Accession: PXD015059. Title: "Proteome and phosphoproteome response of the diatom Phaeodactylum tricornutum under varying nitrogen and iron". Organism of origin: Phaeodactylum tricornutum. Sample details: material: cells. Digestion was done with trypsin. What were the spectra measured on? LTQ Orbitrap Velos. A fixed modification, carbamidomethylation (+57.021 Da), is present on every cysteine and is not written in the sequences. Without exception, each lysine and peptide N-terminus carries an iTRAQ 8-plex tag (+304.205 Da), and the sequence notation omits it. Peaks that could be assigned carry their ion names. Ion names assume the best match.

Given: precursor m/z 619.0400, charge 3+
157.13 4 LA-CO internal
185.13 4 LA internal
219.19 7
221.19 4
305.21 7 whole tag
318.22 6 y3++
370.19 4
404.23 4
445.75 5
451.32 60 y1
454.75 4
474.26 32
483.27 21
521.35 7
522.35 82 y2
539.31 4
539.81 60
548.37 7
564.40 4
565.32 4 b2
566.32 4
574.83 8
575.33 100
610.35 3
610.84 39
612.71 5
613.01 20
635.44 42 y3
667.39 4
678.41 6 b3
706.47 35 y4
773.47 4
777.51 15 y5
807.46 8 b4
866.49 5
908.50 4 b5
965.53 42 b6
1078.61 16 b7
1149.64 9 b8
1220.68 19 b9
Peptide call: M[+15.9949]ILETGLAALAK [almost certain]
Formula: C69[13C]14H147N19[15N]2O23S
Bonds covered: 10 of 11
Protein match: Uncharacterized protein (PHATRDRAFT_43339, B7FRX2)
Position in protein: 111-122
Protein's organism: Phaeodactylum tricornutum
Observed mass: 1854.098 Da
Order taken from the database: M1-I2